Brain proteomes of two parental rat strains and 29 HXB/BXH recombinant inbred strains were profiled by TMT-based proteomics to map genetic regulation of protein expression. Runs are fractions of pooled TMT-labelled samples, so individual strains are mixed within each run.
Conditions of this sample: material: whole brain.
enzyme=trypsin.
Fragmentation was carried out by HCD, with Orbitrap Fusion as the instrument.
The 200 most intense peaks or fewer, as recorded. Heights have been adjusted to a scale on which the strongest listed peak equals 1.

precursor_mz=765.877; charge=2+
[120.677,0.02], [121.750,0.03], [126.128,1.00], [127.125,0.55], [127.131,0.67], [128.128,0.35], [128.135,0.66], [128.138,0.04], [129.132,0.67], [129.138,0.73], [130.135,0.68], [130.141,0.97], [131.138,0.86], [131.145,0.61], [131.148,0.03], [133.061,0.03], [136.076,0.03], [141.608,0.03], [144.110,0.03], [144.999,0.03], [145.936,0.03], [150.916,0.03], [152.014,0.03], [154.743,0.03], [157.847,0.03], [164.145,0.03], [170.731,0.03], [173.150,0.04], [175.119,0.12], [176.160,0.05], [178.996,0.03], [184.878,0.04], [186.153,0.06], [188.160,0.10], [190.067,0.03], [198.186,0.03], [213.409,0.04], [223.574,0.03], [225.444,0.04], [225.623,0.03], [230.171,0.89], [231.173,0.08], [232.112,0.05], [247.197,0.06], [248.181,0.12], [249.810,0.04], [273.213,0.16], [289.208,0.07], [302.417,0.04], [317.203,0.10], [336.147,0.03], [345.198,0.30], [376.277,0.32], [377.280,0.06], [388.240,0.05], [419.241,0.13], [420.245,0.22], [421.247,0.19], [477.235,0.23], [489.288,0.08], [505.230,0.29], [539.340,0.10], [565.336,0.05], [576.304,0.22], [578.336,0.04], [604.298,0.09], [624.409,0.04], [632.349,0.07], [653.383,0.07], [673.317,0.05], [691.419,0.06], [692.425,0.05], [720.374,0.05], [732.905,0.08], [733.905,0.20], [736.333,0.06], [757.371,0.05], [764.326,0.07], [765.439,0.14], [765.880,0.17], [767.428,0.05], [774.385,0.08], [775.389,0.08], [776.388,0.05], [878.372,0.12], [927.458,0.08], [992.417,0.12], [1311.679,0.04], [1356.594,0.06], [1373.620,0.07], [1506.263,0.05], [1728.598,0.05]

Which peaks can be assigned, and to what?
376.277 -> y1, 539.340 -> y2, 653.383 -> y3, 927.458 -> y5, 345.198 -> b1, 505.230 -> b2, 604.298 -> b3, 878.372 -> b5, 992.417 -> b6, 317.203 -> a1, 477.235 -> a2, 576.304 -> a3, 757.371 -> precursor-NH3^2, 765.880 -> precursor^2, 136.076 -> imm(Y), 230.171 -> tag ion, 126.128 -> reporter, 127.125 -> reporter, 127.131 -> reporter, 128.128 -> reporter, 128.135 -> reporter, 128.138 -> reporter, 129.132 -> reporter, 129.138 -> reporter, 130.135 -> reporter, 130.141 -> reporter, 131.138 -> reporter, 131.145 -> reporter, 131.148 -> reporter, 231.173 -> tag ion isotope, 377.280 -> y1 isotope

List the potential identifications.
[TMT6plex]-DC[Carbamidomethyl]VC[Carbamidomethyl]NNYK[TMT6plex]
Confidence in the match: confident
Competing matches: none close

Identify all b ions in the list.
b1, b2, b3, b5 and b6.

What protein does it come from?
Epithelial cell adhesion molecule (Epcam, O55159), residues 26 to 33.

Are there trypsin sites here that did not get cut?
None were missed.

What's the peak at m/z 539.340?
The annotation at m/z 539.340 is y2, which stands for the last 2 residues (YK), charge 1+.